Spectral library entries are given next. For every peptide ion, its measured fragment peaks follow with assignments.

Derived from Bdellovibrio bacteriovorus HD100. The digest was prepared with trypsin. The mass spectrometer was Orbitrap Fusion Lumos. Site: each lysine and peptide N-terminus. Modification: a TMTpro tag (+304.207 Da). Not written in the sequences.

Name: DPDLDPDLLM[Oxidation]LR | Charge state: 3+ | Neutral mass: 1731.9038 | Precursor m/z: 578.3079
#m/z	height	Annotation
122.519	8
167.055	11
213.087	20
226.822	100
239.095	23
285.010	20
299.060	18
355.068	50
356.070	67
363.502	8
368.393	10
401.984	8
405.246	9	y7-CH4SO^2
416.035	11
419.997	9
420.240	62	b1
437.247	31	y7^2
484.324	11	y4-CH4SO
488.087	10
517.293	8	b2
548.321	17	y4
597.407	14	y5-CH4SO
632.320	91	b3
661.404	16	y5
712.435	25	y6-CH4SO
719.439	14
745.477	11
776.433	21	y6
809.482	48	y7-CH4SO
860.433	31	b5
873.485	14	y7
1122.741	8
1457.577	7
Estimated confidence: 99%